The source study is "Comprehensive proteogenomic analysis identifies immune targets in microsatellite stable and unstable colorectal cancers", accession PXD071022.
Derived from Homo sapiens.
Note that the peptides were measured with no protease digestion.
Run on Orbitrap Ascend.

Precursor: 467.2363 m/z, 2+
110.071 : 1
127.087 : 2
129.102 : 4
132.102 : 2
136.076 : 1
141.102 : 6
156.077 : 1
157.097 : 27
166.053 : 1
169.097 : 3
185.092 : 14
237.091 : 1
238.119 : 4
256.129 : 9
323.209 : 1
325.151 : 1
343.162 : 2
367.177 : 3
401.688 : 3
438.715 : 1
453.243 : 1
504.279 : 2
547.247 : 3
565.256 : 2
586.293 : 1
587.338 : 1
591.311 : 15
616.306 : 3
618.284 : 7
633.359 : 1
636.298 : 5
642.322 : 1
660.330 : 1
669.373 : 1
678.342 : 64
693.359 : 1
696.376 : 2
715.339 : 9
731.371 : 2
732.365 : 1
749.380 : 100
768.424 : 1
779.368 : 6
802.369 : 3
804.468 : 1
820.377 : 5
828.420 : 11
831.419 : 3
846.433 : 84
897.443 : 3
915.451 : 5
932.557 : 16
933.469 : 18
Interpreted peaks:
y1: 132.102
y4: 504.279
y5: 591.311
y6: 678.342
y7: 749.380
y8: 846.433
b2: 185.092
b3: 256.129
b4: 343.162
b6: 586.293
b8: 802.369
b8++: 401.688
y6-H2O: 660.330
y7-H2O: 731.371
y8-H2O: 828.420
b3-H2O: 238.119
b4-H2O: 325.151
a2: 157.097
prec: 933.469
int PA-CO: 141.102
int PA: 169.097
Match: SPASSRTDL
Assignment confidence: secure, 99%
Modified residues: none
Chemical formula: C37H64N12O16
Precursor mass error: +1.8 ppm
Intensity explained: 80%
Protein: Methionine synthase reductase (MTRR, Q9UBK8)
Residues: 171-179
Organism: Homo sapiens
Neutral mass: 932.458 Da
Residues whose order the peaks leave open: T7-D8